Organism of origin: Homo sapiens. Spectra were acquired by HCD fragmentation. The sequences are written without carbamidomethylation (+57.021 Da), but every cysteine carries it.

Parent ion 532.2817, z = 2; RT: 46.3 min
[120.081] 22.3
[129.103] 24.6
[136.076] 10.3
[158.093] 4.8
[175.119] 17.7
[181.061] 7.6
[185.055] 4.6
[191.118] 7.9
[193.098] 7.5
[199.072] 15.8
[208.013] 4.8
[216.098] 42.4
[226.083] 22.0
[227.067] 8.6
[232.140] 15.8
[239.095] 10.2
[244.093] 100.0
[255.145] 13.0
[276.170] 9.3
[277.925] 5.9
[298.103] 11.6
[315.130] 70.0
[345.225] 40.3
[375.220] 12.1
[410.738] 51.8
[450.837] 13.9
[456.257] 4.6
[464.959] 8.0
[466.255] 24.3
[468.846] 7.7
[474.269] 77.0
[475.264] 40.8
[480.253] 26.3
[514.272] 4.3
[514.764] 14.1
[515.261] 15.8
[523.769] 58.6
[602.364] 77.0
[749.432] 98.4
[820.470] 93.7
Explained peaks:
120.081  imm F
158.093  y1-NH3
175.119  y1
216.098  a2
226.083  b2-H2O
227.067  b2-NH3
232.140  y2
244.093  b2
276.170  int FK
298.103  b3-NH3
315.130  b3
345.225  y3
375.220  y6++
410.738  y7++
456.257  y4-H2O
466.255  y8-H2O++
474.269  y4
475.264  y8++
523.769  parent-NH3++
602.364  y5
749.432  y6
820.470  y7
Matches:
* NEAFKELGR | 0.99
Molecular formula: C46H74N14O15 | Calculated monoisotopic mass: 1062.5458 Da | Intensity explained: 82% | Observed mass: 1062.549 Da